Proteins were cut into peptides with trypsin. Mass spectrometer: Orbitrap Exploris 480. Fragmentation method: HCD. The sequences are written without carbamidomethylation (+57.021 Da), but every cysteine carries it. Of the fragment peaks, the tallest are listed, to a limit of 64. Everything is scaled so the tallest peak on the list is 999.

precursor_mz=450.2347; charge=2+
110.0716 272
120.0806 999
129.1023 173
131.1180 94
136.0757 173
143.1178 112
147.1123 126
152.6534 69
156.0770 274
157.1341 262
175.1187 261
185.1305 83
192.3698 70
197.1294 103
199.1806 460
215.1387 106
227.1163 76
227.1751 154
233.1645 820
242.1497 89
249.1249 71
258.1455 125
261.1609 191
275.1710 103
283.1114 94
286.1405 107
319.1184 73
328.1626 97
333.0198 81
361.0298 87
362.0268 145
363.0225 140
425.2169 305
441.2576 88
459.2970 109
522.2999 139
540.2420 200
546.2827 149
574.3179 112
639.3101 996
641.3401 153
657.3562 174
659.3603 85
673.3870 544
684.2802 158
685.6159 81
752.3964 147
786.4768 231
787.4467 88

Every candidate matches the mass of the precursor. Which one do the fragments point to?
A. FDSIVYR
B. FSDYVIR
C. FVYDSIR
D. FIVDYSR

D: FIVDYSR. Matched b and y ions: 2 for A, 2 for B, 2 for C and 6 for D.

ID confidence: 95%
Assigned peaks:
mz,ion
120.0806,imm F
136.0757,imm Y
175.1187,y1
233.1645,a2
261.1609,b2
425.2169,y3
540.2420,y4
639.3101,y5
752.3964,y6
Another precursor seems to contribute: ILVDALQK, charge 2, m/z 450.28; its peaks: y1 147.1123, b2 227.1751, y2 275.1710, y4 459.2970, y5 574.3179, y6 673.3870, y7 786.4768